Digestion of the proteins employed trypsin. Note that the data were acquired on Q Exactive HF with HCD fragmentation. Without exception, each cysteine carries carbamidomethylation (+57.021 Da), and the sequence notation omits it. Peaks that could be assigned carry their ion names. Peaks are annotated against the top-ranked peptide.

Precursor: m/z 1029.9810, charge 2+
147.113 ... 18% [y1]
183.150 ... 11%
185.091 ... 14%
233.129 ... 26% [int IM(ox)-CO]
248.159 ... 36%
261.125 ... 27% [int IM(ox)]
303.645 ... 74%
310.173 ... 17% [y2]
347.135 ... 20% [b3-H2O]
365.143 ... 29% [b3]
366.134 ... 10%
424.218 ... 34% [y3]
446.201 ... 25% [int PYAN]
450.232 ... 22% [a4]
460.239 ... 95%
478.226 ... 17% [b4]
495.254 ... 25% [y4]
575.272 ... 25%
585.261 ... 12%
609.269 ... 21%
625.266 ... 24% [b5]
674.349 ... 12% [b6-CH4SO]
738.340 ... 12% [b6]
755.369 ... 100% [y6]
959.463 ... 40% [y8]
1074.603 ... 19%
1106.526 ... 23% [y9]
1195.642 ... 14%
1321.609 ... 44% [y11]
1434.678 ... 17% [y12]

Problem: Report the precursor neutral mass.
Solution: It is 2057.947 Da, since (m/z − 1.00728) × 2 gives that value.

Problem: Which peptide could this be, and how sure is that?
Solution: YSNIM(ox)ISQFGFPYANYK, very strong, 99%

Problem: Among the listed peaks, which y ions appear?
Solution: y1, y2, y3, y4, y6, y8, y9, y11 and y12.